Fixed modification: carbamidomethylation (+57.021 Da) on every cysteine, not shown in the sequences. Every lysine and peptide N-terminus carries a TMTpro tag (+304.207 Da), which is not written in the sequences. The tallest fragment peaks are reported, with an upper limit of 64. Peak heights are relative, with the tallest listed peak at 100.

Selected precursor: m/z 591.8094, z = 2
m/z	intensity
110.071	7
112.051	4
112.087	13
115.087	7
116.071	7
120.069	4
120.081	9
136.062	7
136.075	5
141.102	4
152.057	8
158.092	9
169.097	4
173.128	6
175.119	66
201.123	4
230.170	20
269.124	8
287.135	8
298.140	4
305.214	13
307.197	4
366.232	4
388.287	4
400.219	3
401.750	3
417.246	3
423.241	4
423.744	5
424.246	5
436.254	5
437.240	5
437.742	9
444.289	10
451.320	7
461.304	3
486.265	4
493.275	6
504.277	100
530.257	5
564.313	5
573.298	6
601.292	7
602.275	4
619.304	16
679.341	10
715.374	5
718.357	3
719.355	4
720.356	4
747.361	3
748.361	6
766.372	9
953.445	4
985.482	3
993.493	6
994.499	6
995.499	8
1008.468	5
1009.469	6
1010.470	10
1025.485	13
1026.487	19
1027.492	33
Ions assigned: 175.12 = y1, 417.25 = y3, 504.28 = y4, 493.28 = b2, 679.34 = b4, 766.37 = b5, 158.09 = y1-NH3, 287.14 = y2-NH3, 400.22 = y3-NH3, 486.27 = y4-H2O, 748.36 = b5-H2O, 112.09 = imm(R-NH3), 305.21 = cleaved tag
Matches: {"GMEGSLER": 0.80}
Observed mass: 1181.604 Da

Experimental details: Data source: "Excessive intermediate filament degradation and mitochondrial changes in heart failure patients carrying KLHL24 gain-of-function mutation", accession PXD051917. Organism of origin: Homo sapiens. The protein sample was treated with trypsin for digestion. Recorded with HCD fragmentation (instrument: Orbitrap Exploris 480).